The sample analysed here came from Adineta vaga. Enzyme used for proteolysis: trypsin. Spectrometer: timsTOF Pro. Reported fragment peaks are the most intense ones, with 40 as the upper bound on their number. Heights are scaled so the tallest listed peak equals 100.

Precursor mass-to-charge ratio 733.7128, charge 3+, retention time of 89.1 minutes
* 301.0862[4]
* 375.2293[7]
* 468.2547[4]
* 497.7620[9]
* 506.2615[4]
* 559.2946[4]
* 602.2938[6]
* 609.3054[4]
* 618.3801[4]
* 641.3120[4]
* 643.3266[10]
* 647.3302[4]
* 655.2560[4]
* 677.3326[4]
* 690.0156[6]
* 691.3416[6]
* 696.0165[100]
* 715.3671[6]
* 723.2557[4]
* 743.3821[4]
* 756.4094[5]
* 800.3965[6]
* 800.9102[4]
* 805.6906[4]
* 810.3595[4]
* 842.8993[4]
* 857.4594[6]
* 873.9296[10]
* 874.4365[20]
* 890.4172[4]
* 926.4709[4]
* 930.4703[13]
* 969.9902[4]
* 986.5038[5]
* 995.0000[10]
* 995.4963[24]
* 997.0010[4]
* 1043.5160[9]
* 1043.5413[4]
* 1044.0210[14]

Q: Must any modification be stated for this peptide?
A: None.

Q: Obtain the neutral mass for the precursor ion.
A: Taking the proton mass 1.00728 off the m/z and then multiplying by 3 gives 2198.117 Da.

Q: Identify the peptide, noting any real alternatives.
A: IPEIFDLTFEHTLHMIDK
Reliability: 99%

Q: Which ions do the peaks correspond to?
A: 375.23: y3 | 506.26: y4 | 643.33: y5 | 756.41: y6 | 857.46: y7 | 497.76: y8 2+ | 800.40: y13 2+ | 873.93: y14 2+ | 930.47: y15 2+ | 995.00: y16 2+ | 1043.52: y17 2+ | 696.02: y17 3+ | 715.37: b6 | 677.33: y11-H2O 2+ | 874.44: y14 2+ isotope | 1044.02: y17 2+ isotope